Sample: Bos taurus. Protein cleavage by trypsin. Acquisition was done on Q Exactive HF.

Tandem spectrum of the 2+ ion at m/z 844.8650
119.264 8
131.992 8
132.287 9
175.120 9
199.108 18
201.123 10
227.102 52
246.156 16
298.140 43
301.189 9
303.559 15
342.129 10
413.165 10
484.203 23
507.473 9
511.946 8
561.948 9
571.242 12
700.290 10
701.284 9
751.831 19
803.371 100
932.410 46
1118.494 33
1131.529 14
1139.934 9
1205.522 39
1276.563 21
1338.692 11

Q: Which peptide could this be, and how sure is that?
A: ADPEASWEPMEAEAR
How sure: almost certain
Runners-up: none close

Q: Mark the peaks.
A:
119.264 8 ?
131.992 8 ?
132.287 9 ?
175.120 9 y1
199.108 18 int PE-CO
201.123 10 ?
227.102 52 int PE
246.156 16 y2
298.140 43 int PEA
301.189 9 ?
303.559 15 ?
342.129 10 int DPE
413.165 10 b4
484.203 23 b5
507.473 9 ?
511.946 8 ?
561.948 9 ?
571.242 12 b6
700.290 10 int PEASWE
701.284 9 ?
751.831 19 y13++
803.371 100 y7
932.410 46 y8
1118.494 33 y9
1131.529 14 ?
1139.934 9 ?
1205.522 39 y10
1276.563 21 y11
1338.692 11 ?

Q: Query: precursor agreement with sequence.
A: The calculated value is m/z 844.8647, and the resulting error is +0.4 ppm.

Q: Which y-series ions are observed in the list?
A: y1, y2, y7, y8, y9, y10, y11 and y13.

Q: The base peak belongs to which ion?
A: The m/z 803.371 peak is y7, meaning the last 7 residues (PMEAEAR), charge 1+.